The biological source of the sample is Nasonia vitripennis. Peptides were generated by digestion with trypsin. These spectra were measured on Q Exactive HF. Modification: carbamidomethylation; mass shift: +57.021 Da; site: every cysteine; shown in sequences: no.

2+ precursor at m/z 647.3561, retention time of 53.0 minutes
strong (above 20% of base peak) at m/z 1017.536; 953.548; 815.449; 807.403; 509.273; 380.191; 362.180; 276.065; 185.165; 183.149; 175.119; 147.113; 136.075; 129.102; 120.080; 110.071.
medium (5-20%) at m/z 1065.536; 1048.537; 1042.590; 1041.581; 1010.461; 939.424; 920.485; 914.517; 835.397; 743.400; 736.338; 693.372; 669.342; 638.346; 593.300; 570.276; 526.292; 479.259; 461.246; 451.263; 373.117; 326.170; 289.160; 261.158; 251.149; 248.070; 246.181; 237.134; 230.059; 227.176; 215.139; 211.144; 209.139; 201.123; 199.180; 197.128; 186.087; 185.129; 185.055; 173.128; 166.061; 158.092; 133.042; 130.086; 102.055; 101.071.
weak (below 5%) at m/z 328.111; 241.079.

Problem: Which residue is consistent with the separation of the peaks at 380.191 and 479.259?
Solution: The separation is 99.068, consistent with valine (V) at residue mass 99.068.

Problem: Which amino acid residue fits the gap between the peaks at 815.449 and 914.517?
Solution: Delta = 99.068; match: valine (V) (residue mass 99.068).

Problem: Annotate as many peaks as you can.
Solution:
- 102.055: a1
- 110.071: H immonium
- 129.102: y1-H2O
- 130.086: y1-NH3
- 147.113: y1
- 215.139: a2
- 246.181: y2
- 362.180: b3-H2O
- 380.191: b3
- 451.263: a4
- 461.246: b4-H2O
- 479.259: b4
- 526.292: y9++
- 570.276: internal PTLEE
- 638.346: prec-H2O++
- 669.342: internal PTLEEV
- 815.449: y7
- 914.517: y8
- 1048.537: b9

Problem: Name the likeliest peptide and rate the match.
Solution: ELHVPTLEEVK
How sure: 99%
Likely interfering peptide: CDPIDVM(+15.99)ASLR (2+), giving y1 175.119, b2 276.065, b3 373.117, y7 807.403, y8 920.485, y9 1017.536